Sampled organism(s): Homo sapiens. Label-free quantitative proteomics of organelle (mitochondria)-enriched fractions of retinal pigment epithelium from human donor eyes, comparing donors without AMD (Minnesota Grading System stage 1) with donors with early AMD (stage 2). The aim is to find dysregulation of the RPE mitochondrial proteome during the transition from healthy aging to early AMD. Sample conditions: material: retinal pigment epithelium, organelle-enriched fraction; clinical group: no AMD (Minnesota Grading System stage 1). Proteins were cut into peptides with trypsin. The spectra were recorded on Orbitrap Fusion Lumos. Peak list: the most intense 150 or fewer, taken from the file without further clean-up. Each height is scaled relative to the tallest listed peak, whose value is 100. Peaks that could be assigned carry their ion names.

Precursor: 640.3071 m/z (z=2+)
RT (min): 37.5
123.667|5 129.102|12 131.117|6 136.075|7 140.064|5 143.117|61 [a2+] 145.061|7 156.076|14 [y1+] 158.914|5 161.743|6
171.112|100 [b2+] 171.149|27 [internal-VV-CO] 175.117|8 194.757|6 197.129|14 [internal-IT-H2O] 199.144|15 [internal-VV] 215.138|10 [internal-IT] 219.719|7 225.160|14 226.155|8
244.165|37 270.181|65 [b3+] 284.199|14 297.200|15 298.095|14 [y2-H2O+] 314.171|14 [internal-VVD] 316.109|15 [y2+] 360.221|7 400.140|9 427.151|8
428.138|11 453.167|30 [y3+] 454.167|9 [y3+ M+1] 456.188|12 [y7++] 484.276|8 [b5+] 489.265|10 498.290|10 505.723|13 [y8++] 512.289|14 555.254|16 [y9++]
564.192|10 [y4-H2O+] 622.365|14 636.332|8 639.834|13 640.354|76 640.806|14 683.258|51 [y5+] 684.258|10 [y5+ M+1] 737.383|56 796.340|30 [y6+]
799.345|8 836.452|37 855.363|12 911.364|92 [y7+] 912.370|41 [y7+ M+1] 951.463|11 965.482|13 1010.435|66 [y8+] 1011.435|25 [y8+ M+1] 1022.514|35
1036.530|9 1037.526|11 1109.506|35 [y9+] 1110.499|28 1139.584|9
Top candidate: AVVVDITEHC(+57.02)H (prob. 99%)
Elemental formula: C54H86N16O18S
Calculated monoisotopic mass: 1278.6027 Da
Intensity explained: 58%
Bond coverage: 8 of 10
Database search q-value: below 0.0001
From protein: High affinity copper uptake protein 1 (SLC31A1, O15431)
Protein positions: 180-190